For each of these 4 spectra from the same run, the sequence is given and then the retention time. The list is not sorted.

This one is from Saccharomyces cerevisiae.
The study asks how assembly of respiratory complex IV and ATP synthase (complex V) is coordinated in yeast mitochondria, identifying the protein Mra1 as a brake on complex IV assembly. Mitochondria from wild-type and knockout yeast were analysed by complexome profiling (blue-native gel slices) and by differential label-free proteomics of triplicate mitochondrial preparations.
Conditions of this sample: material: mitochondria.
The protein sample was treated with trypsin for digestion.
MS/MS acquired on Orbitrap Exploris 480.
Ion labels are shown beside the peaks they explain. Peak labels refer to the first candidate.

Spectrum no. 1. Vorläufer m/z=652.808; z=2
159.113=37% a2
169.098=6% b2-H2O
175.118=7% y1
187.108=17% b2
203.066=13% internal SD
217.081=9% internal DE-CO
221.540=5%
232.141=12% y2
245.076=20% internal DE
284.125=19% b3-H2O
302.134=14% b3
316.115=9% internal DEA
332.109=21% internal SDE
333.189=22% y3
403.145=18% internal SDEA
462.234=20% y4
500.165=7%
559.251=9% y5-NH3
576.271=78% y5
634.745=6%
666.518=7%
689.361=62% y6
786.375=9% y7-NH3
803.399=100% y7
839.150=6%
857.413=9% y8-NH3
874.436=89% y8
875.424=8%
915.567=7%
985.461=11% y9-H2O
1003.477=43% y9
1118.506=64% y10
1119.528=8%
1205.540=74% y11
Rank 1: VSDEANLNETGR
Estimated confidence: 99%
Recorded at 46.1 min

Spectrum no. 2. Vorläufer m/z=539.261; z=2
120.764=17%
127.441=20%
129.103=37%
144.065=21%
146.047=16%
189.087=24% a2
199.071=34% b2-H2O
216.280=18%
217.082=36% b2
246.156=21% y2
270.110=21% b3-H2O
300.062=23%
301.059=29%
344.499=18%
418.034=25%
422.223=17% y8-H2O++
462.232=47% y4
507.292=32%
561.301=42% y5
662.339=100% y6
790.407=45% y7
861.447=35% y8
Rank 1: DTAQTVSEAR
Estimated confidence: 99%
Recorded at 36.8 min

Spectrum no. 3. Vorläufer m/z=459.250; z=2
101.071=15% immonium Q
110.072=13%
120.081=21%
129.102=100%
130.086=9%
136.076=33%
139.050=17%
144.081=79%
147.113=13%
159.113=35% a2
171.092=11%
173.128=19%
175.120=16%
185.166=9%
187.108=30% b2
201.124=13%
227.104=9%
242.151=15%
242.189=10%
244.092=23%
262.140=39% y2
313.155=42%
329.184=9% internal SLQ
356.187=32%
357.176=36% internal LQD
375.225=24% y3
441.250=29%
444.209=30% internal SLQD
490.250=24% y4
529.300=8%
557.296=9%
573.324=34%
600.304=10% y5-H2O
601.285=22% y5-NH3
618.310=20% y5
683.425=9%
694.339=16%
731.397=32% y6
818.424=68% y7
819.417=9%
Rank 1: VSLQDIKD
Estimated confidence: 99%
Recorded at 71.5 min

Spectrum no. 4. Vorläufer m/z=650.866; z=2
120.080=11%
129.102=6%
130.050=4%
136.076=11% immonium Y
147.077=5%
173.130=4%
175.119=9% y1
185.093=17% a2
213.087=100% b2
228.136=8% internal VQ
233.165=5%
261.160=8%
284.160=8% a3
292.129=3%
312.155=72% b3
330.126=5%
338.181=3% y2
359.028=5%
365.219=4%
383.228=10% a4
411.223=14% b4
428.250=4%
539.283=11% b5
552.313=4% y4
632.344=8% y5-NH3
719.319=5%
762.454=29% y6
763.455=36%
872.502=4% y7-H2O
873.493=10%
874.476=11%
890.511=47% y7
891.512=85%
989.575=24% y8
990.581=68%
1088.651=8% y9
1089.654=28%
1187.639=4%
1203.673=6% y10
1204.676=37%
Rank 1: PDVVQLPTIYR
Estimated confidence: 99%
Recorded at 108.1 min